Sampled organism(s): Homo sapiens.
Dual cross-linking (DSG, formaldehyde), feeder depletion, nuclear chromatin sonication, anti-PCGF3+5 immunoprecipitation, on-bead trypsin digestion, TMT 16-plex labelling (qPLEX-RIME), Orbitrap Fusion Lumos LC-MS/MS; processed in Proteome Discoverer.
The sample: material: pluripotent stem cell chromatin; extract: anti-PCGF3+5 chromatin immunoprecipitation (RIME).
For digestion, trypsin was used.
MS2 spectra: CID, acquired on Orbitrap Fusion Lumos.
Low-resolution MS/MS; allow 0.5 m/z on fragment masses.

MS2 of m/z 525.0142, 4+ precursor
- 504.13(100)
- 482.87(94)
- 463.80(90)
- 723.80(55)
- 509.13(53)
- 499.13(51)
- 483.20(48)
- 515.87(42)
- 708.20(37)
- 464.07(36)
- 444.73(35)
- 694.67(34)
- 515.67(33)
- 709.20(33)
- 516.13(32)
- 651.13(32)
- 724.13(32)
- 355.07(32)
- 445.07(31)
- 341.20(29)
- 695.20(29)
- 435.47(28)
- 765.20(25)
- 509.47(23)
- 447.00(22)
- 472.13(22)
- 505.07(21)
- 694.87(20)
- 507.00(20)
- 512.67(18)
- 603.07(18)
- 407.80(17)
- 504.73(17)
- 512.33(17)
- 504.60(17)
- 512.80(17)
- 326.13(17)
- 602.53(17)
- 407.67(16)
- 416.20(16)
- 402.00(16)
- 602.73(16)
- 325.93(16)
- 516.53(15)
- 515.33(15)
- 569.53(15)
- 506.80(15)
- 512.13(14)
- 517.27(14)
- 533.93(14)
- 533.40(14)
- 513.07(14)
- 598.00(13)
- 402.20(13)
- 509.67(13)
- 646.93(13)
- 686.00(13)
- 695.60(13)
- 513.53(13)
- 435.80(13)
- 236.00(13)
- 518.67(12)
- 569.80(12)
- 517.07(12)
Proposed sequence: [+304.2071]-GHPIPHGGM[+15.9949]QGGFGGQSR
Probability: 98%
Chemical formula: C83[13C]7H138N28[15N]2O26S
Monoisotopic mass: 2096.0295 Da
Precursor error: -0.9 ppm
Matched intensity: 39%
Cleavages seen: 8 of 17
Protein match: Scaffold attachment factor B1 (SAFB, Q15424)
Position in protein: 885-902
Organism: Homo sapiens
Observed mass: 2096.028 Da
Fragment assignments: 504.13 is y5 | 651.13 is y6 | 708.20 is y7 | 765.20 is y8 | 694.67 is y14²⁺ | 499.13 is b2 | 472.13 is b6²⁺ | 602.73 is b9²⁺ | 445.07 is b10³⁺ | 723.80 is b12²⁺ | 482.87 is b12³⁺ | 355.07 is b4²⁺ or y7²⁺ | 447.00 is y4 or y9²⁺ | 463.80 is b11³⁺ or y14³⁺